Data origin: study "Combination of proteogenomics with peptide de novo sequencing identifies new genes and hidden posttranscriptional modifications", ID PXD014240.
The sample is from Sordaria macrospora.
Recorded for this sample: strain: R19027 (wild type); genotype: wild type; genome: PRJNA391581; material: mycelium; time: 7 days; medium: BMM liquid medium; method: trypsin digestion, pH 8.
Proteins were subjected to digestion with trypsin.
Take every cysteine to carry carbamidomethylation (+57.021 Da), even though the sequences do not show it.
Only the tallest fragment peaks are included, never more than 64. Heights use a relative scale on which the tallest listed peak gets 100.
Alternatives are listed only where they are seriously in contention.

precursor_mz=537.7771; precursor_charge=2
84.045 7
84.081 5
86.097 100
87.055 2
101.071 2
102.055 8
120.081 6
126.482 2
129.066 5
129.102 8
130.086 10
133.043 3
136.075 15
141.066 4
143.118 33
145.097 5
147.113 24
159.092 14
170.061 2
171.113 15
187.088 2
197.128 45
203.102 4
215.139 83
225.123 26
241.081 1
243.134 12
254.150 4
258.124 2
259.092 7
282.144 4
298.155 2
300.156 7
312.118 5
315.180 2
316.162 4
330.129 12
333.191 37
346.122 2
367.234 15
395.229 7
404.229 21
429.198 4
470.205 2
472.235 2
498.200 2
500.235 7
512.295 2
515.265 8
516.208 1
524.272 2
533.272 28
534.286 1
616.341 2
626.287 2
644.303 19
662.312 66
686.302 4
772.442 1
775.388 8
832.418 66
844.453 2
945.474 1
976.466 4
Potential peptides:
- ELGLEEAWK 0.99
PTMs: none
Elemental formula: C49H75N11O16
Calculated monoisotopic mass: 1073.5393 Da
Mass error: +0.3 ppm
Cleavages seen: 7 of 8
Source protein: acetyl-CoA C-acyltransferase (SMACR_03278, A0A8S9A3N4)
Location: 352-360
Taxon: Sordaria macrospora
Observed mass: 1073.540 Da
Residues whose order the peaks leave open: E1-L2
Assignments:
- 86.097: imm L/I
- 215.139: a2
- 832.418: y7
- 662.312: y5
- 333.191: y2
- 143.118: int. LG-28
- 533.272: y4
- 225.123: b2-18
- 147.113: y1
- 404.229: y3
- 644.303: y5-18
- 171.113: int. LG
- 159.092: imm W
- 243.134: b2
- 330.129: int. EEA
- 130.086: y1-17
- 102.055: a1
- 515.265: y4-18
- 129.102: y1-18
- 84.045: imm E-18
- 300.156: b3
- 395.229: b4-18
- 259.092: int. EE
- 84.081: imm K-17
- 312.118: int. EEA-18
- 429.198: int. GLEE
- 316.162: y2-17
- 282.144: b3-18
- 524.272: b5-18
- 258.124: int. AW
- 315.180: y2-18
- 516.208: int. EEAW
- 241.081: int. EE-18